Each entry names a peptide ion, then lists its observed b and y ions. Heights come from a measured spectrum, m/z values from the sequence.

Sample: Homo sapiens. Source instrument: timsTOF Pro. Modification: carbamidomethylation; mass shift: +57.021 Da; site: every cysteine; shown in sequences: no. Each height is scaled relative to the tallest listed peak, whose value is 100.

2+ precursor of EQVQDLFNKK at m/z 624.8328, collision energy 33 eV
258.108;65 (b2)
275.208;36 (y2)
357.177;9 (b3)
389.251;39 (y3)
536.319;18 (y4)
649.403;58 (y5)
764.430;39 (y6)
892.489;19 (y7)
991.557;100 (y8)

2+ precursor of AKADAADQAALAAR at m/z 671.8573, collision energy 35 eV
643.305;33 (b7)
815.437;54 (y8)
842.400;43 (b9)
886.474;70 (y9)
913.437;100 (b10)
957.511;58 (y10)
1026.521;62 (b11)
1072.538;13 (y11)

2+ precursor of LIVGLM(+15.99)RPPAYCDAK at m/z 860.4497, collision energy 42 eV
218.150;38 (y2)
227.175;60 (b2)
326.244;45 (b3)
333.177;26 (y3)
383.265;61 (b4)
493.208;100 (y4)
496.349;70 (b5)
643.385;31 (b6)
656.271;33 (y5)
727.308;33 (y6)
799.486;81 (b7)
896.539;41 (b8)
921.413;34 (y8)
1064.629;75 (b10)
1077.515;24 (y9)
1224.550;26 (y10)
1227.692;59 (b11)
1337.634;11 (y11)
1387.723;25 (b12)
1394.656;34 (y12)

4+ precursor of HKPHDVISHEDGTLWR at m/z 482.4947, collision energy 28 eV
250.640;59 (b4++)
266.161;24 (b2)
308.154;48 (b5++)
357.688;65 (b6++)
361.198;80 (y2)
363.214;63 (b3)
457.746;48 (b8++)
474.282;42 (y3)
500.273;24 (b4)
507.244;23 (y8++)
526.275;66 (b9++)
550.760;73 (y9++)
575.330;32 (y4)
607.302;38 (y10++)
615.300;33 (b5)
632.352;100 (y5)
714.349;73 (y12++)
747.378;59 (y6)
782.879;38 (y13++)
827.452;47 (b7)
876.421;47 (y7)
1013.480;25 (y8)
1100.512;27 (y9)

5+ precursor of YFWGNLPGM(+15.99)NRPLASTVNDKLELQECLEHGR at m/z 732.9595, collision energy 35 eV
306.167;93 (y5++)
311.139;58 (b2)
369.199;43 (y3)
497.218;42 (b3)
498.242;90 (y4)
554.240;37 (b4)
571.275;93 (y9++)
611.326;10 (y5)
692.338;100 (y11++)
756.385;64 (y12++)
771.357;53 (y6)
781.367;48 (b6)
817.401;32 (b14++)
870.920;33 (y14++)
900.399;64 (y7)
1014.494;24 (y17++)
1028.458;79 (y8)
1050.013;32 (y18++)
1141.542;19 (y9)
1270.584;42 (y10)
1383.669;12 (y11)

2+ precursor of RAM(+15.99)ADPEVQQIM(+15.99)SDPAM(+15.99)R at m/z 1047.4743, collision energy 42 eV
490.244;100 (y4)
561.245;96 (b5)
787.340;37 (b7)
886.409;48 (b8)
1533.704;68 (y13)

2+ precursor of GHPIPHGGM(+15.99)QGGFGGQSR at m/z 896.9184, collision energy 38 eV
405.224;85 (b4)
502.277;68 (b5)
639.336;33 (b6)
708.342;68 (y7)
893.422;40 (y9)
900.414;14 (b9)
1097.479;28 (y11)
1388.612;100 (y14)

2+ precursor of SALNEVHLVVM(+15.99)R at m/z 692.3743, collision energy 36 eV
272.160;33 (b3)
322.154;11 (y2)
386.203;12 (b4)
421.223;88 (y3)
515.246;57 (b5)
520.291;83 (y4)
614.314;39 (b6)
633.375;54 (y5)
751.373;13 (b7)
770.434;100 (y6)
864.457;32 (b8)
869.503;48 (y7)
963.526;22 (b9)
998.545;22 (y8)
1062.594;6 (b10)
1112.588;39 (y9)
1209.630;9 (b11)
1225.672;10 (y10)

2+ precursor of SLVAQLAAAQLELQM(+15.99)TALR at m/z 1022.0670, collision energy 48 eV
201.123;73 (b2)
300.192;47 (b3)
359.240;57 (y3)
371.229;44 (b4)
460.288;43 (y4)
499.287;97 (b5)
607.323;77 (y5)
612.372;47 (b6)
683.409;38 (b7)
735.382;59 (y6)
754.446;100 (b8)
825.483;27 (b9)
848.466;41 (y7)
953.541;10 (b10)
977.508;55 (y8)
1066.625;24 (b11)
1090.593;10 (y9)
1195.668;27 (b12)
1218.651;67 (y10)
1289.688;47 (y11)
1360.725;25 (y12)
1583.846;63 (b15)

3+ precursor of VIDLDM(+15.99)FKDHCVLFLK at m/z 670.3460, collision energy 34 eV
260.197;48 (y2)
328.187;27 (b3)
407.265;28 (y3)
516.271;27 (y8++)
520.349;75 (y4)
556.298;37 (b5)
580.318;54 (y9++)
615.795;77 (b10++)
619.418;36 (y5)
695.810;100 (b11++)
727.370;35 (y11++)
745.344;40 (b12++)
779.448;33 (y6)
784.884;55 (y12++)
841.426;56 (y13++)
898.939;79 (y14++)
916.507;68 (y7)
955.481;17 (y15++)
1031.534;58 (y8)
1159.629;17 (y9)
1306.698;18 (y10)

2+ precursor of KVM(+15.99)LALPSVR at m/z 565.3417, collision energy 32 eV
274.187;77 (y2)
361.219;89 (y3)
458.272;71 (y4)
488.290;33 (b4)
559.327;82 (b5)
571.356;100 (y5)
642.393;58 (y6)
672.411;48 (b6)
755.477;49 (y7)
856.496;62 (b8)
902.513;74 (y8)
955.565;70 (b9)
1001.581;37 (y9)

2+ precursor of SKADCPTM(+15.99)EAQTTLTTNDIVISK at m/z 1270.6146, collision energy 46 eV
347.229;66 (y3)
562.229;100 (b5)
760.329;50 (b7)
889.499;78 (y8)
1433.785;28 (y13)

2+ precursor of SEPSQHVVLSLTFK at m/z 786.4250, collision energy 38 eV
294.181;63 (y2)
314.135;14 (b3)
395.229;100 (y3)
401.167;40 (b4)
508.313;42 (y4)
529.225;62 (b5)
595.345;76 (y5)
666.284;59 (b6)
708.429;74 (y6)
765.353;72 (b7)
807.497;84 (y7)
864.421;59 (b8)
906.566;42 (y8)
977.505;30 (b9)
1043.625;33 (y9)
1064.537;41 (b10)
1171.683;12 (y10)
1177.621;44 (b11)
1258.715;69 (y11)

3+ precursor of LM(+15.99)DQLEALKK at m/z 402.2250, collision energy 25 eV
230.168;100 (y4++)
261.127;21 (b2)
275.208;74 (y2)
376.154;73 (b3)
388.292;73 (y3)
459.329;95 (y4)
472.774;60 (y8++)
504.212;59 (b4)
546.292;54 (y9++)
588.372;54 (y5)
617.296;9 (b5)
701.456;36 (y6)